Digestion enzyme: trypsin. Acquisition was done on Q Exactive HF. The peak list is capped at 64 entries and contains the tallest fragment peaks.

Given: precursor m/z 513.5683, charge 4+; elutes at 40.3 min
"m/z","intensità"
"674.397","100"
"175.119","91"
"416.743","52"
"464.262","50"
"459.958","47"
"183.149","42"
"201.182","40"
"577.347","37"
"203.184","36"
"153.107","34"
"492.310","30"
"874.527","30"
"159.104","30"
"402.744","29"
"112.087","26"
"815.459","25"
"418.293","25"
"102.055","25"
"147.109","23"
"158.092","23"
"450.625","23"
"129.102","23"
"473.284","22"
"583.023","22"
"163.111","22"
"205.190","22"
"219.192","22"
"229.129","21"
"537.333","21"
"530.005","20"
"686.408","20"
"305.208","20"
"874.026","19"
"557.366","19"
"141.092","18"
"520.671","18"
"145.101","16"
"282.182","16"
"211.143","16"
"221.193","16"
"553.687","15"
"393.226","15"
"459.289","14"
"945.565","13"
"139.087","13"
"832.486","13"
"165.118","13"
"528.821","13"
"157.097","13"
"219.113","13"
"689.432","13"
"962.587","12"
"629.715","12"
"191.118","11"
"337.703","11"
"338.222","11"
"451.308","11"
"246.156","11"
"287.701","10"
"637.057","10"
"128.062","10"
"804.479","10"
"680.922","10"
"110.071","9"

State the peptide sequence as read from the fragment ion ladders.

The precursor ion at m/z 513.5683 carries charge 4+, so its neutral mass is 2050.244 Da.

In the y series, reading runs from the C-terminus and begins at water plus a proton (19.018):
y1 175.119: +156.101 = R
y2 246.156: +71.037 = A
y3 393.226: +147.070 = F
y4 464.262: +71.036 = A
y5 577.347: +113.085 = L/I
y6 674.397: +97.050 = P
MH+ minus the last y ion: 1376.85 = a stretch that the mass alone does not identify

b series read N-terminus first; origin at a proton (1.007):
b1 418.293: +417.286 = L/I with the terminal +304.21
b? 832.486: +414.193 = a stretch that the mass alone does not identify
b? 945.565: +113.079 = L/I

Across the two ladders, b 945.565 to the complement of y 674.397: 432.30 = K(+304.21)

So far the sequence reads [+304.2054]-L[gap 414.193]LK[+304.2054]PLAFAR, with masses in place of the unread parts. L stands for leucine or isoleucine, which have the same mass.

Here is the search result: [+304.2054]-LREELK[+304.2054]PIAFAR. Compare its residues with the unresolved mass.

414.193 = REE (calculated 414.186)
Whole peptide: calculated 2050.251 Da, measured 2050.244.

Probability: 99%
Explained peaks:
175.12,y1
246.16,y2
393.23,y3
464.26,y4
577.35,y5
674.40,y6
337.70,y6++
418.29,b1
287.70,b2++
832.49,b4
416.74,b4++
945.57,b5
473.28,b5++
689.43,b6++
459.96,b6+++
492.31,b7+++
530.01,b8+++
553.69,b9+++
158.09,y1-NH3
229.13,y2-NH3
557.37,b2-NH3
686.41,b3-NH3
815.46,b4-NH3
680.92,b6-NH3++
183.15,int. PI-CO
191.12,int. AF-CO
211.14,int. PI
219.11,int. AF
282.18,int. PIA
804.48,int. EELK[+304.2054]
102.06,E immonium
112.09,R-NH3 immonium